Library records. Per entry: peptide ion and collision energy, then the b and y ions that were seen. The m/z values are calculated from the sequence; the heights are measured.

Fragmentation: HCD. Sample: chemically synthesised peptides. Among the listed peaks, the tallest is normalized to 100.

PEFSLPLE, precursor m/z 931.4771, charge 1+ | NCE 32
  227.10|100 "b2"
  261.14|11 "y2"
  358.20|77 "y3"
  374.17|60 "b3"
  461.20|59 "b4"
  471.28|13 "y4"
  574.29|20 "b5"
  671.34|6 "b6"

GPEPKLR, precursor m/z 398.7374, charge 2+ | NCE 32
  155.08|36 "b2"
  175.12|23 "y1"
  257.18|5 "y4++"
  284.12|9 "b3"
  288.20|4 "y2"
  370.23|5 "y6++"
  416.30|6 "y3"
  513.35|100 "y4"
  642.39|23 "y5"

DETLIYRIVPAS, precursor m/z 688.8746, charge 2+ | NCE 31
  106.05|1 "y1"
  177.09|2 "y2"
  245.08|20 "b2"
  274.14|100 "y3"
  346.12|19 "b3"
  373.21|4 "y4"
  446.23|4 "b7++"
  459.21|8 "b4"
  572.29|2 "b5"
  636.35|3 "b11++"
  642.39|6 "y6"
  805.46|29 "y7"
  891.46|11 "b7"
  918.54|28 "y8"
  1004.54|20 "b8"
  1031.62|12 "y9"
  1103.61|78 "b9"
  1132.67|7 "y10"

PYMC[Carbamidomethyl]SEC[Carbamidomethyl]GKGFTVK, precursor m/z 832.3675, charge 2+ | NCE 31
  147.11|19 "y1"
  246.18|15 "y2"
  261.12|100 "b2"
  347.23|15 "y3"
  392.16|24 "b3"
  494.30|7 "y4"
  551.32|24 "y5"
  552.19|13 "b4"
  556.77|2 "y10++"
  636.79|15 "y11++"
  639.23|3 "b5"
  659.26|2 "b11++"
  679.41|5 "y6"
  702.31|40 "y12++"
  709.78|2 "b12++"
  736.44|15 "y7"
  759.31|3 "b13++"
  768.27|6 "b6"
  783.84|26 "y13++"
  896.47|20 "y8"
  928.30|4 "b7"
  985.32|2 "b8"
  1025.51|12 "y9"
  1112.54|31 "y10"
  1170.44|3 "b10"
  1272.57|38 "y11"
  1317.51|4 "b11"
  1403.61|32 "y12"
  1418.55|4 "b12"
  1517.62|2 "b13"
  1566.67|5 "y13"

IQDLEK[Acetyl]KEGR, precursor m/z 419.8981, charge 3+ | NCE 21
  232.14|3 "y2"
  242.15|11 "b2"
  330.20|8 "y5++"
  357.18|2 "b3"
  361.18|4 "y3"
  394.72|3 "y6++"
  451.26|10 "y7++"
  489.28|3 "y4"
  508.77|100 "y8++"
  572.80|68 "y9++"
  659.38|2 "y5"
  788.43|2 "y6"
  901.51|1 "y7"

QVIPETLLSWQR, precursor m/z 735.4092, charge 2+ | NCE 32
  175.12|3 "y1"
  228.13|47 "b2"
  303.18|2 "y2"
  341.22|14 "b3"
  489.26|3 "y3"
  565.30|14 "y9++"
  576.29|10 "y4"
  621.85|2 "y10++"
  689.37|9 "y5"
  802.46|6 "y6"
  903.50|14 "y7"
  1032.55|6 "y8"
  1129.60|100 "y9"
  1242.68|13 "y10"

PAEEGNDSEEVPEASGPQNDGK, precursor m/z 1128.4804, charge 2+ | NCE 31
  169.10|7 "b2"
  204.13|7 "y2"
  298.14|14 "b3"
  319.16|3 "y3"
  427.18|12 "b4"
  433.20|4 "y4"
  484.20|3 "b5"
  561.26|2 "y5"
  598.25|4 "b6"
  658.32|12 "y6"
  713.27|16 "b7"
  715.34|16 "y7"
  800.31|3 "b8"
  802.37|20 "y8"
  873.41|14 "y9"
  929.35|7 "b9"
  1002.45|2 "y10"
  1058.39|20 "b10"
  1099.50|100 "y11"
  1157.46|19 "b11"
  1198.57|9 "y12"
  1327.61|4 "y13"
  1456.66|3 "y14"
  1543.69|5 "y15"
  1658.71|2 "y16"
  1829.78|2 "y18"

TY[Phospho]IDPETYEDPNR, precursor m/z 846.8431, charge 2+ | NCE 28
  345.08|100 "b2"
  386.21|47 "y3"
  458.17|25 "b3"
  501.24|5 "y4"
  560.75|7 "y9++"
  573.20|40 "b4"
  630.28|7 "y5"
  793.35|7 "y6"
  894.40|14 "y7"
  1120.49|87 "y9"
  1235.52|30 "y10"
  1348.60|25 "y11"